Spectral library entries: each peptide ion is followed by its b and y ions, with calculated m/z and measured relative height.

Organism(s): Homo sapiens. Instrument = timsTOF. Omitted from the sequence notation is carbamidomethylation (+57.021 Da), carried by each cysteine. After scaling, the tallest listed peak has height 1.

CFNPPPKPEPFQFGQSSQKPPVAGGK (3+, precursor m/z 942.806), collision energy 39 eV
308.106 1.00 [b2]; 422.149 0.19 [b3]; 625.367 0.69 [y7];
753.462 0.32 [y8]; 938.455 0.77 [b8]; 968.552 0.32 [y10];
1203.134 0.65 [y23(2+)]

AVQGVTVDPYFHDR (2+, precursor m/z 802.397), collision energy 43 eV
299.171 0.53 [b3]; 356.193 0.33 [b4]; 427.205 0.26 [y3];
455.261 0.67 [b5]; 574.273 0.40 [y4]; 737.337 0.62 [y5];
770.404 0.14 [b8]; 834.389 1.00 [y6]; 949.416 0.36 [y7];
1048.485 0.22 [y8]; 1149.532 0.82 [y9]; 1305.622 0.07 [y11]

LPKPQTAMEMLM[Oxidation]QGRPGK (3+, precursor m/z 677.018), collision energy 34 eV
301.187 0.36 [y3]; 451.747 0.58 [y8(2+)]; 457.288 0.32 [y4];
564.283 0.25 [b10(2+)]; 642.368 0.97 [y6]; 789.404 0.63 [y7];
864.933 0.48 [b15(2+)]; 867.476 0.26 [b8]; 902.488 1.00 [y8];
1127.559 0.42 [b10]; 1240.643 0.39 [b11]